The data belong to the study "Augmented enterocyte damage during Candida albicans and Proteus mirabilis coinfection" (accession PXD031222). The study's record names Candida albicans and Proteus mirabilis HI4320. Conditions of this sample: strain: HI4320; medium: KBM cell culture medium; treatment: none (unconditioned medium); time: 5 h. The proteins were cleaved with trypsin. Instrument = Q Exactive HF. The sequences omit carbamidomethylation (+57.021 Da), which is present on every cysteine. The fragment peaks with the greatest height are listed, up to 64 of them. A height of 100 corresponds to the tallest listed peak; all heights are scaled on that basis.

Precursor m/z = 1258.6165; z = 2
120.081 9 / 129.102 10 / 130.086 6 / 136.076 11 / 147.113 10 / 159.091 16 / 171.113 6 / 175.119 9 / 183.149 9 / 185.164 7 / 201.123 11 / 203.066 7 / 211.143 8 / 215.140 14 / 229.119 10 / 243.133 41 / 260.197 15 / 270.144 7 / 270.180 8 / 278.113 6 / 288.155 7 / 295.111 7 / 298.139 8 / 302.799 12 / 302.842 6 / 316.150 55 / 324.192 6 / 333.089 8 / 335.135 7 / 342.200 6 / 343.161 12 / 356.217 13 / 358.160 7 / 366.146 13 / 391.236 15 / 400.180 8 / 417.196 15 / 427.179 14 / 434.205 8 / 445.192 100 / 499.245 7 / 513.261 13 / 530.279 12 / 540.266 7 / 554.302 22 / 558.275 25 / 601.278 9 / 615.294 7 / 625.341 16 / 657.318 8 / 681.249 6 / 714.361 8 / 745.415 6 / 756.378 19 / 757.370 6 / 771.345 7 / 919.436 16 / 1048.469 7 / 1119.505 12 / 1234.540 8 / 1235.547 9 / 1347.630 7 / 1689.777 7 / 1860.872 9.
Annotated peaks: 147.113 y1 +K, 260.197 y2 +L, 391.236 y3 +M, 554.302 y4 +Y, 625.341 y5 +A, 756.378 y6 +M, 919.436 y7 +Y, 1048.469 y8 +E, 1119.505 y9 +A, 1234.540 y10 +D, 1347.630 y11 +L, 1689.777 y14 +NDL, 203.066 b2 +SD, 316.150 b3 +I, 445.192 b4 +E, 558.275 b5 +I, 714.361 b7 +VG, 129.102 y1-H2O, 130.086 y1-NH3, 298.139 b3-H2O, 427.179 b4-H2O, 540.266 b5-H2O, 288.155 a3, 417.196 a4, 530.279 a5, 171.113 int. GI, 201.123 int. DI-CO, 215.140 int. IE-CO, 229.119 int. DI, 243.133 int. IE, 270.180 int. IVG, 295.111 int. YM, 324.192 int. EIV-H2O, 342.200 int. EIV, 343.161 int. IND, 356.217 int. IEI, 358.160 int. DIE, 366.146 int. YMA, 400.180 int. GIND, 136.076 Imm-Y, 1235.547 y10 13C
Proposed peptides:
- SDIEIVGINDLLDAEYMAYMLK [0.99]
Formula: C112H178N24O37S2 | Cleavages seen: 17 of 21 | From protein: Glyceraldehyde-3-phosphate dehydrogenase (gapA, B4EXT7) | Protein positions: 25-46 | Protein's organism: Proteus mirabilis | Measured neutral mass: 2515.218 Da | Residues whose order the peaks leave open: S1-D2, V6-G7, N9-L11